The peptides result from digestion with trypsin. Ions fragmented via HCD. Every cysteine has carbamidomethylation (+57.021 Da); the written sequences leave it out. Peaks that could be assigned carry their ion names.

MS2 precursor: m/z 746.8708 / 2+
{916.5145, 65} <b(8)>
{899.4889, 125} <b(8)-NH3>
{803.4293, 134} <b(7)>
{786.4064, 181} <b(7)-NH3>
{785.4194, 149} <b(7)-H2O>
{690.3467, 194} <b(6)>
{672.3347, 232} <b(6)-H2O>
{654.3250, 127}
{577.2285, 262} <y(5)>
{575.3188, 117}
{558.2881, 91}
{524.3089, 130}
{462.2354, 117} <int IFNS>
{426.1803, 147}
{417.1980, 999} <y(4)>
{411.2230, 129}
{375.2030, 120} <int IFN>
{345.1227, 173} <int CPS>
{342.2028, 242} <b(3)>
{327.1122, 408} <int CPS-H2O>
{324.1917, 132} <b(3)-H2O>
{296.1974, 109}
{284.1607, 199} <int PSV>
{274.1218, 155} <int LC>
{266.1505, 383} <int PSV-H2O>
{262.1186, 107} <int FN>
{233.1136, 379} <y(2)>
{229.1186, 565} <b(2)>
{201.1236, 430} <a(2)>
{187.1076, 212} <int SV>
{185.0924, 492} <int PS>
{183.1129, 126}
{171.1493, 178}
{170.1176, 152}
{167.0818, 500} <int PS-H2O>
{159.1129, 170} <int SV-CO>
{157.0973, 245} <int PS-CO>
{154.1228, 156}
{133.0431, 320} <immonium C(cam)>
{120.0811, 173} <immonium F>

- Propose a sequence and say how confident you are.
  1. EVIFNSLLCPSVD, 0.99

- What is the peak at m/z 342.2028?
  m/z 342.2028 is b(3): the first 3 residues (EVI), charge 1+.

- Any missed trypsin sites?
  No, none.

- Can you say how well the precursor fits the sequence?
  Since the calculated m/z is 746.8712, the error works out to -0.6 ppm.

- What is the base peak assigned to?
  Assignment for m/z 417.1980: y(4), i.e. the last 4 residues (PSVD), charge 1+.